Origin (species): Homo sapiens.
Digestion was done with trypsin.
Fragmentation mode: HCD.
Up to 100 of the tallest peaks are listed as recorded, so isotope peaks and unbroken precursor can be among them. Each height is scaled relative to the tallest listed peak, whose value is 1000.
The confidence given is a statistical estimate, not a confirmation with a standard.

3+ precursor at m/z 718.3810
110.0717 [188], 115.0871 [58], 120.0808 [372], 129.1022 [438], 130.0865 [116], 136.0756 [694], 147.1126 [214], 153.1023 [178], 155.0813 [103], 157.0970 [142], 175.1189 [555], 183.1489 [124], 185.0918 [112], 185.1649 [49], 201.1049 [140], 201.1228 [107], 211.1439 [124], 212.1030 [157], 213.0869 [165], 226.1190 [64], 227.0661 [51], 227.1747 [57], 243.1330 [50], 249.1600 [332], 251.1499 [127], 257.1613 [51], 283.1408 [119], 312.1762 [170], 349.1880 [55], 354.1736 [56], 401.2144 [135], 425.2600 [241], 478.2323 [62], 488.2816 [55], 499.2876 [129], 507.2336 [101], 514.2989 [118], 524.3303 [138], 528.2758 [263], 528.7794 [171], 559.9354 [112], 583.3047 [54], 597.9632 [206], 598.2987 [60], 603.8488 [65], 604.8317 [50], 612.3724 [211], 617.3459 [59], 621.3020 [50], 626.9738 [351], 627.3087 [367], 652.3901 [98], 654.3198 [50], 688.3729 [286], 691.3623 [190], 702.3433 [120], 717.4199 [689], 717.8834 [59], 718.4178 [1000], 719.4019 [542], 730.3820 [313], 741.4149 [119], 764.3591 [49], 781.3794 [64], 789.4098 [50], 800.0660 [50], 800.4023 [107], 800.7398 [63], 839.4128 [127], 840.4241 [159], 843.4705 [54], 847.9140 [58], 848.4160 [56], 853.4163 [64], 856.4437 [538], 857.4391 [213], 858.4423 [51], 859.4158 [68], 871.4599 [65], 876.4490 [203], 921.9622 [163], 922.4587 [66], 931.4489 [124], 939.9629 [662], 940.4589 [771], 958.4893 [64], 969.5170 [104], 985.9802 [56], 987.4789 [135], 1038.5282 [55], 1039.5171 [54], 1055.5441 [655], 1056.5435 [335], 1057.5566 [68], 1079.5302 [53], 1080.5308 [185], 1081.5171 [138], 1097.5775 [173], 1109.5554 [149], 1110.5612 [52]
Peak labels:
120.0808	b2-H2O(2+)
129.1022	y1-H2O
130.0865	y1-NH3
147.1126	y1
185.0918	b3-NH3(2+)
257.1613	b2
488.2816	y4
499.2876	b4
528.2758	y9(2+)
528.7794	y9(2+) iso1
583.3047	y10-H2O(2+)
612.3724	b5
730.3820	y6
741.4149	b6
839.4128	b7-NH3
843.4705	y7
856.4437	b7
939.9629	y16-NH3(2+)
940.4589	y16-NH3(2+) iso1
958.4893	y8
969.5170	b8
1038.5282	y9-NH3
1055.5441	y9
1056.5435	y9 iso1
1097.5775	b9
Putative peptide: KQELIEDLQPDINQNVQK isolated at M+1
Probability correct: 90%
Elemental formula: C92H154N26O33
Explained intensity: 35%
Species: Homo sapiens
Order taken from the database: K1-Q2, E3-L4, N13-Q14, N15-Q17